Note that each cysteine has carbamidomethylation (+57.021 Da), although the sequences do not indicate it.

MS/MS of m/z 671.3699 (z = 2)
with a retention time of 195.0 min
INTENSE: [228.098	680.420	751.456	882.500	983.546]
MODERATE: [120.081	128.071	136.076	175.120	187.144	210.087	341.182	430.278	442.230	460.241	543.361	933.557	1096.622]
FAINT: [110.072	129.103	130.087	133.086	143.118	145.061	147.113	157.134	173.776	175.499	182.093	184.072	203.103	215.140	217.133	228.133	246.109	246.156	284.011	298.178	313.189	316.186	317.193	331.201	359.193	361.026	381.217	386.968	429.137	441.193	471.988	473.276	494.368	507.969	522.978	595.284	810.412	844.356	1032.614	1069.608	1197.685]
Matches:
- (+43.01)-TTITMAHLLAAR [confident, 99%]
PTMs: carbamylation on the N-terminus
Monoisotopic mass: 1340.7235 Da
Share of listed intensity explained: 71%
Cleavages seen: 11 of 11
Order not fixed by the main ion series: none
Peak assignments:
983.546  y9
228.098  b2-H2O
680.420  y6
751.456  y7
882.500  y8
442.230  b4-H2O
430.278  y4
1096.622  y10
543.361  y5
341.182  b3-H2O
460.241  b4
175.120  y1
187.144  internal-TI-CO
246.109  b2
317.193  y3
215.140  internal-TI
359.193  b3
110.072  H immonium
1197.685  y11
298.178  internal-TIT-H2O
246.156  y2
441.193  internal-TMAH
316.186  internal-TIT
331.201  a3
145.061  b1

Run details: Species of origin: Homo sapiens. HEK293T cell lysate digested and fractionated offline into 12 fractions; each fraction analysed by LC-MS/MS on a Q Exactive in duplicate (A/B). Experimental condition: strain: HEK293T; material: cells; method: Q Exactive, data-dependent MS/MS. The protease here was trypsin. Acquired with HCD fragmentation.